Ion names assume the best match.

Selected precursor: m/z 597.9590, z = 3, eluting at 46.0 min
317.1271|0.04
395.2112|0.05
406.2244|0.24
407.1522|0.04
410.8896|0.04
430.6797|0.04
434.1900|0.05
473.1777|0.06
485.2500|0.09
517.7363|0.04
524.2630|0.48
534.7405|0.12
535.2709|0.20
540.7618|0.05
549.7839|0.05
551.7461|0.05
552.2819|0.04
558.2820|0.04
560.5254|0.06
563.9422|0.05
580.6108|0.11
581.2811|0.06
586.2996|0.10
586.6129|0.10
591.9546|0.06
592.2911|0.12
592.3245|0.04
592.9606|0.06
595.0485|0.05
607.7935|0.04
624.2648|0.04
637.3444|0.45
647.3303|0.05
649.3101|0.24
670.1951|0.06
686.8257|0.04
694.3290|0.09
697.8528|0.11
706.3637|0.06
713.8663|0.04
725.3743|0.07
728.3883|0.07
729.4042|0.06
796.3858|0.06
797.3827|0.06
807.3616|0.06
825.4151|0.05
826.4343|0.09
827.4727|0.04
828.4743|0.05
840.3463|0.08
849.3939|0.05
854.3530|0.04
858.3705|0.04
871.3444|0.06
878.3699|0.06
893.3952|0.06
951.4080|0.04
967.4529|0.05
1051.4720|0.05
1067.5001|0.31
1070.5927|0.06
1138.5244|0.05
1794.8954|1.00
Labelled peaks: b4 524.2630; b5 637.3444; y4 406.2244; y6 649.3101; y5 535.2709; prec-NH3 3+ 592.2911; y7 isotope 797.3827; y7 796.3858; y8-NH3 893.3952; prec-H2O 3+ 591.9546; b6-H2O 706.3637; b7 825.4151; y9 967.4529; y10-NH3 1051.4720
Sequence: RYGFISTGNFNESTAK 90%
Monoisotopic mass: 1790.8588 Da; Precursor error: -2.0 ppm; Backbone bonds with an ion: 7 of 15; Protein: Polyphosphate kinase (ppk, A0A1M5IBI1); Protein positions: 447-462; Taxon: Flavobacterium johnsoniae

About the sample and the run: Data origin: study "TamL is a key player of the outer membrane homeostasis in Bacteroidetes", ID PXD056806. Derived from Flavobacterium johnsoniae. Recorded for this sample: medium: CYE medium. Digestion enzyme: trypsin. Instrument of acquisition: timsTOF Pro.